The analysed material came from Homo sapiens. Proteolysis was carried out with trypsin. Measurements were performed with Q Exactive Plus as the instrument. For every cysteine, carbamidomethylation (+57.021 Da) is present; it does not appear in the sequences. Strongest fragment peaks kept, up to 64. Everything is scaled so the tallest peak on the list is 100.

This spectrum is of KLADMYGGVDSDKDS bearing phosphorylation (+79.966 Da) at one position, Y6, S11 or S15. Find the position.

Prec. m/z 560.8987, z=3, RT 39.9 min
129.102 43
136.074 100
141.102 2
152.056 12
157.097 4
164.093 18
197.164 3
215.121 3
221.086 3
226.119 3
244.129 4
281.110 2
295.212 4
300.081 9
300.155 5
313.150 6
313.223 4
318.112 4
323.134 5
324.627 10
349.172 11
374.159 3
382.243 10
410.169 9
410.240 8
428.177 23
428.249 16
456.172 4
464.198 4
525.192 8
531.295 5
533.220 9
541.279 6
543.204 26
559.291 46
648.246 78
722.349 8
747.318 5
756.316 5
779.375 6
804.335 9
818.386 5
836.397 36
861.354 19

Modification at S11 explains y3 at 349.172 and y4 at 464.198; modification at S15 does not. S11 accounts for b6 at 722.349, b7 at 779.375 and b8 at 836.397, which Y6 cannot do. site: S11 | peptide: KLADMYGGVDS[Phospho]DKDS.

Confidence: 95%
What each peak is: y3 +KDS 349.17 | y4 +D 464.20 | b3 +KLA 313.22 | b4 +D 428.25 | b5 +M 559.29 | b6 +Y 722.35 | b7 +G 779.38 | b8 +G 836.40 | y5-H3PO4 533.22 | y6-H3PO4 648.25 | y6-H3PO4²⁺ 324.63 | y7-H3PO4 747.32 | y7-H3PO4²⁺ 374.16 | y8-H3PO4 804.34 | y9-H3PO4 861.35 | b3-H2O 295.21 | b4-H2O 410.24 | b5-H2O 541.28 | b8-H2O 818.39 | a5 531.30 | internal GV-CO 129.10 | internal GV 157.10 | internal DK 244.13 | internal LAD 300.16 | internal ADM 318.11 | Y immonium 136.07